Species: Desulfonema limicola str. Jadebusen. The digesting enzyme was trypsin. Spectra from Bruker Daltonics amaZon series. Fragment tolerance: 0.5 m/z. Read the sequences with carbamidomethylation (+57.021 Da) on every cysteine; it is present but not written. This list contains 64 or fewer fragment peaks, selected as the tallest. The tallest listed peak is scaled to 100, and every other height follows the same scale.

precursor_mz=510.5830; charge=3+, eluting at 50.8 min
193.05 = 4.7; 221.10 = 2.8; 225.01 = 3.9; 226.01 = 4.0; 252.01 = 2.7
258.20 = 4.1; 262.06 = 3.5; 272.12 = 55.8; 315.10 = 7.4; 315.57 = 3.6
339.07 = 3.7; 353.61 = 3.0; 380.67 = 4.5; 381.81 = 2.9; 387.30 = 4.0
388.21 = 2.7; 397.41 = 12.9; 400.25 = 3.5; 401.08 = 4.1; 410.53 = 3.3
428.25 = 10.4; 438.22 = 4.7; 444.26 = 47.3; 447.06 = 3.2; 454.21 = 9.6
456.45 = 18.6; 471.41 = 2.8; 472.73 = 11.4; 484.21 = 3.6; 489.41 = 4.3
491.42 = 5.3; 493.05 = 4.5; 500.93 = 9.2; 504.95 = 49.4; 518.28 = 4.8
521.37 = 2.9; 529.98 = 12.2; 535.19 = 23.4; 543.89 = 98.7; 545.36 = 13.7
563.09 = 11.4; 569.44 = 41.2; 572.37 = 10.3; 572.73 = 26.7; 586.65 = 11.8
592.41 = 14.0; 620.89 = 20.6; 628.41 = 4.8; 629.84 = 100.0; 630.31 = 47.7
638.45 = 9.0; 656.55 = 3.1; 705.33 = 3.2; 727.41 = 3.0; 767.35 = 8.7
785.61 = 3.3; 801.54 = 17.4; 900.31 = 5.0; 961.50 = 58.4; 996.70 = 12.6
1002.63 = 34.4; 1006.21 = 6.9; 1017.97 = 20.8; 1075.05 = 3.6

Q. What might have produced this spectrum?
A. KVEVISEDDAGDPR [almost certain, 99%]

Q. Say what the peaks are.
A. 258.20 [y5++] | 272.12 [y2+] | 387.30 [y3+] | 428.25 [a4+] | 444.26 [y4+] | 456.45 [b4+] | 504.95 [parent-H2O+++] | 535.19 [b10-H2O++ or b10-NH3++] | 543.89 [b10++] | 569.44 [b5+] | 572.73 [b11++] | 620.89 [b12-H2O++] | 629.84 [b12++] | 630.31 [y6+] | 638.45 [b6-H2O+] | 656.55 [b6+] | 785.61 [b7+] | 961.50 [y9+]

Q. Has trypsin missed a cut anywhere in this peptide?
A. Uncut after K1; total 1.

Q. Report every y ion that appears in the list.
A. y2, y3, y4, y5, y6 and y9.

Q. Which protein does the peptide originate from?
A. Leucine-binding domain-containing protein (dnl_52680, A0A975BCE6), residues 65 to 78.

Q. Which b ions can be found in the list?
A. b4, b5, b6, b7, b10, b11 and b12.